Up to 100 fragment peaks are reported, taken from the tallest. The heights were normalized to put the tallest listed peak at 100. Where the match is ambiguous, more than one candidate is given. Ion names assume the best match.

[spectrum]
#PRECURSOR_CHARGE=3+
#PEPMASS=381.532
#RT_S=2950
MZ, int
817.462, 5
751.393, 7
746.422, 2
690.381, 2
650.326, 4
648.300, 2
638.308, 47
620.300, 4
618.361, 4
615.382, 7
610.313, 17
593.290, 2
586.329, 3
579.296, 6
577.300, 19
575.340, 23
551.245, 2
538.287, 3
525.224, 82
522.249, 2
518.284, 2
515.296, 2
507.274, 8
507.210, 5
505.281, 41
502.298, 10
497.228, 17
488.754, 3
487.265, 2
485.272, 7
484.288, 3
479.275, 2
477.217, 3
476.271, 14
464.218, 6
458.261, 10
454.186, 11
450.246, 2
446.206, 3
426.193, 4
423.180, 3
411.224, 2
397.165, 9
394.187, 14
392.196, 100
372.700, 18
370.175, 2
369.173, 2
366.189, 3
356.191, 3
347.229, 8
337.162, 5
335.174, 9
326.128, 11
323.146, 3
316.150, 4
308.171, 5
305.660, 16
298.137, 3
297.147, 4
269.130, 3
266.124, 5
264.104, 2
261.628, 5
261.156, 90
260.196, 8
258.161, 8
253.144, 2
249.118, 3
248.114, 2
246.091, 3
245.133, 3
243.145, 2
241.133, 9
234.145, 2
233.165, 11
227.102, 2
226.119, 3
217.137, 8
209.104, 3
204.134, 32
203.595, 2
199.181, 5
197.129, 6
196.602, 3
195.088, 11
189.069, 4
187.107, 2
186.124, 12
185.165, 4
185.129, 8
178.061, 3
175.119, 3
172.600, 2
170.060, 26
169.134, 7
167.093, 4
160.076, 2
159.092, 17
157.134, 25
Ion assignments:
204.134: y2 +GK
261.156: y3 +G
392.196: y4 +M
196.602: y4^2
505.281: y5 +I
253.144: y5^2
618.361: y6 +I
746.422: y8 +GA
817.462: y9 +A
189.069: b2 +MG
326.128: b3 +H
397.165: b4 +A
454.186: b5 +G
525.224: b6 +A
638.308: b7 +I
751.393: b8 +I
186.124: y2-H2O
187.107: y2-NH3
243.145: y3-H2O
507.210: b6-H2O
620.300: b7-H2O
369.173: a4
426.193: a5
497.228: a6
610.313: a7
157.134: internal AI-CO
167.093: internal GH-CO
185.129: internal AI
195.088: internal GH
209.104: internal HA
217.137: internal IM-CO
245.133: internal IM
246.091: internal MGG
266.124: internal GHA
323.146: internal GHAG
337.162: internal HAGA
Plausible peptides:
1. MGHAGAIIMGGK (0.99)
Monoisotopic mass: 1141.5736 Da
Backbone bonds with an ion: 9 of 11
Protein match: Succinate--CoA ligase [ADP-forming] subunit alpha (sucD, O67547)
Protein positions: 247-258
Neutral mass: 1141.574 Da

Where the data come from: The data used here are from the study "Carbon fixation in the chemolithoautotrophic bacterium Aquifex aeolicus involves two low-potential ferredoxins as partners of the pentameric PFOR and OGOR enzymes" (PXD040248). Sample source (organism): Aquifex aeolicus. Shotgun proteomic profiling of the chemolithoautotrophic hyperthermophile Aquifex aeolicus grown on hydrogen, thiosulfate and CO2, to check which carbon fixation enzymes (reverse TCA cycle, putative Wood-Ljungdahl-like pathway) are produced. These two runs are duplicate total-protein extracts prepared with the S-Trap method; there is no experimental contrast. Sample details: strain: VF5; material: cells; medium: SME mineral medium with thiosulfate under H2/CO2; time: late exponential phase; extract: total protein extract (5% SDS), S-Trap digestion. The sample was digested using trypsin. Note that the data were acquired on Q Exactive with HCD fragmentation.